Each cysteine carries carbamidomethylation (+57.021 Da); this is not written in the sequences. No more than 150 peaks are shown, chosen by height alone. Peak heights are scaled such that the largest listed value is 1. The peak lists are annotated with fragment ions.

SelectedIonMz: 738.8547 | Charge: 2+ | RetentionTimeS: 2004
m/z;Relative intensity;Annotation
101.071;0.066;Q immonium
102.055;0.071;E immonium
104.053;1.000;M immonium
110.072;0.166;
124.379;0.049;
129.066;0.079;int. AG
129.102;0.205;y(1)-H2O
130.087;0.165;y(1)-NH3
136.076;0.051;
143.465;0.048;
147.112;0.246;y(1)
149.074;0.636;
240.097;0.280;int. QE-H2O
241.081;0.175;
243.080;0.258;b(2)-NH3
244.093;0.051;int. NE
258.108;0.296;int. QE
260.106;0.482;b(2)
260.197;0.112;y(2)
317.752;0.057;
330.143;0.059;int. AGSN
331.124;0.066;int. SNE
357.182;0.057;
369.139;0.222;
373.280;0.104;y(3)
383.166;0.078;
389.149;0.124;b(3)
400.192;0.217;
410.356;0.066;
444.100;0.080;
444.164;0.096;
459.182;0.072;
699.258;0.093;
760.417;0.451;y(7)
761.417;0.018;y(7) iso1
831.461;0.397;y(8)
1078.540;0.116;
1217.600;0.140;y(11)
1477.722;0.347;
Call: MQEQEAGSNEILK [0.99]
Monoisotopic mass: 1475.6926 Da | Matched intensity: 64% | Bonds covered: 7 of 12 | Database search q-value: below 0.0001 | Precursor neutral mass: 1475.695 Da | Residues whose order the peaks leave open: M1-Q2, Q4-E5, G7-E10

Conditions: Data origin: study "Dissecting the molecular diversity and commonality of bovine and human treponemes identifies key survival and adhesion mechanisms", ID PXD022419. Sample details: material: cell pellet. The proteins underwent trypsin digestion. Measured on Q Exactive.